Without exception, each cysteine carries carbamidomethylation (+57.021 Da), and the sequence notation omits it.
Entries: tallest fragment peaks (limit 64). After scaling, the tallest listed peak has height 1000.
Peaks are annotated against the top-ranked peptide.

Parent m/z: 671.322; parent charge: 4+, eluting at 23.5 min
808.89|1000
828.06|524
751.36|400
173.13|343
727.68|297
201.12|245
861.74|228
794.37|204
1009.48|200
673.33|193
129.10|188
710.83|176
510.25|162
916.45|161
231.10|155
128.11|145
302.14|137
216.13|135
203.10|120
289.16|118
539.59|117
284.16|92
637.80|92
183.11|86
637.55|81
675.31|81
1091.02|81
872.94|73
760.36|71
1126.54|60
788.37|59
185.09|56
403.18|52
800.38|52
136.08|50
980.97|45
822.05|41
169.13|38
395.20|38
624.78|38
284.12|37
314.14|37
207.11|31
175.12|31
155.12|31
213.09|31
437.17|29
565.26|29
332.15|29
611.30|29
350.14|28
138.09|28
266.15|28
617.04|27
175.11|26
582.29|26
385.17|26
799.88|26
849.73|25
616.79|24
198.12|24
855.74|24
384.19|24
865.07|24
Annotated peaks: 808.89: y15²⁺; 828.06: y23³⁺; 751.36: y21³⁺; 173.13: a2; 727.68: y20³⁺; 201.12: b2; 861.74: y24³⁺; 794.37: y22³⁺; 1009.48: y19²⁺; 673.33: y19³⁺; 710.83: y13²⁺; 510.25: y9²⁺; 916.45: y17²⁺; 231.10: internal TE; 302.14: internal TEA; 216.13: internal SK; 203.10: internal TT; 289.16: y2; 539.59: y15³⁺; 284.16: b3-H2O; 183.11: b2-H2O; 675.31: y12²⁺; 1091.02: y20²⁺; 872.94: y16²⁺; 760.36: y14²⁺; 1126.54: y21²⁺; 185.09: internal TT-H2O; 403.18: internal TTEA; 800.38: y15-NH3²⁺; 136.08: imm(Y); 980.97: y18²⁺; 395.20: y7²⁺; 624.78: y11²⁺; 284.12: internal TEA-H2O; 314.14: internal TTE-H2O; 175.12: y1; 213.09: internal TE-H2O; 437.17: internal YGES; 332.15: internal TTE; 611.30: y17³⁺; 350.14: internal YGE; 175.11: internal TT-CO; 799.88: y15-H2O²⁺; 198.12: internal SK-H2O
Ranking:
1. VTTEAYGESKPVATNDTEAGRSENR 99%
PTMs: none
Formula: C109H176N34O45
Calculated mass: 2681.2529 Da
Bond coverage: 18 of 24
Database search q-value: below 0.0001
Protein match: Outer membrane peptidoglycan-binding protein (SMUL_2633, A0AA86ANZ5)
Residues the ladder does not order: N15-D16, T17-E18, A19-E23

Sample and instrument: The study covers Sulfurospirillum multivorans and Sulfurospirillum cavolei NBRC 109482. Sample details: material: cells; extract: crude extract, short SDS gel cleanup. The proteins underwent trypsin digestion. MS2 spectra: HCD, acquired on Orbitrap Fusion.